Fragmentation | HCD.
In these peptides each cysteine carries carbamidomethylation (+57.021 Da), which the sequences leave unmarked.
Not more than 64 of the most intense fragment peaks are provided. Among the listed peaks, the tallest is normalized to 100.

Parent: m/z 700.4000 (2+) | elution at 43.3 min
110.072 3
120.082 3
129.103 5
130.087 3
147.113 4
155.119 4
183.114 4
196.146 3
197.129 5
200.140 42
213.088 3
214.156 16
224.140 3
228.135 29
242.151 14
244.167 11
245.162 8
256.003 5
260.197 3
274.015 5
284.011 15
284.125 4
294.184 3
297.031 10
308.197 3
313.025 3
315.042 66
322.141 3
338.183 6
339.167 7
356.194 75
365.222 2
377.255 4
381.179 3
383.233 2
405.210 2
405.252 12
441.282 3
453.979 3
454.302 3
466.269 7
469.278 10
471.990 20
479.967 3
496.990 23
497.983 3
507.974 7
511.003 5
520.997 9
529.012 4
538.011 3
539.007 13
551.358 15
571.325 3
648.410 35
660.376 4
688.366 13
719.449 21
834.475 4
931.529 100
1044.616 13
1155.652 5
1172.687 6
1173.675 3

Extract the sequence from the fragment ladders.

The precursor is at m/z 700.4000, its charge is 2+, and its neutral mass is 1398.785 Da.

The y ions, taken from the C-terminus, build up from water plus a proton (19.018):
y1 147.113: +128.095 = K
y2 244.167: +97.054 = P
y4 454.302: +210.135 = a gap, perhaps L/I + P
y5 551.358: +97.056 = P
y6 648.410: +97.052 = P
y7 719.449: +71.039 = A
y8 834.475: +115.026 = D
y9 931.529: +97.054 = P
y10 1044.616: +113.087 = L/I
MH+ minus the last y ion: 355.18 = residues not identified by this step

Here is the b series, read from the N-terminus and starting from a proton (1.007):
b2 228.135: +227.128 = a gap, perhaps A + R, or L/I + N, or Q + V
b3 356.194: +128.059 = Q
b4 469.278: +113.084 = L/I

Reading, N- to C-terminus: [gap 227.128]QLPDAPP[gap 210.135]PK (unresolved stretches are given as masses). Read L as L or I.

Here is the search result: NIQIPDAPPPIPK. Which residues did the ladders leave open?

227.128 = NI (calculated 227.127)
210.135 = PI (calculated 210.137)
The peptide's calculated mass is 1398.787 Da.

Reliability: 0.90
Labelled peaks: 129.103 (y1-H2O) | 130.087 (y1-NH3) | 147.113 (y1) | 200.140 (a2) | 213.088 (int PD) | 214.156 (int IQ-CO) | 228.135 (b2) | 242.151 (int IQ) | 244.167 (y2) | 284.125 (int PDA) | 308.197 (int PPI) | 338.183 (b3-H2O) | 339.167 (b3-NH3) | 356.194 (b3) | 381.179 (int PDAP) | 405.252 (int PPPI) | 441.282 (a4) | 454.302 (y4) | 466.269 (y9 2+) | 469.278 (b4) | 551.358 (y5) | 648.410 (y6) | 719.449 (y7) | 834.475 (y8) | 931.529 (y9) | 1044.616 (y10) | 1155.652 (y11-NH3)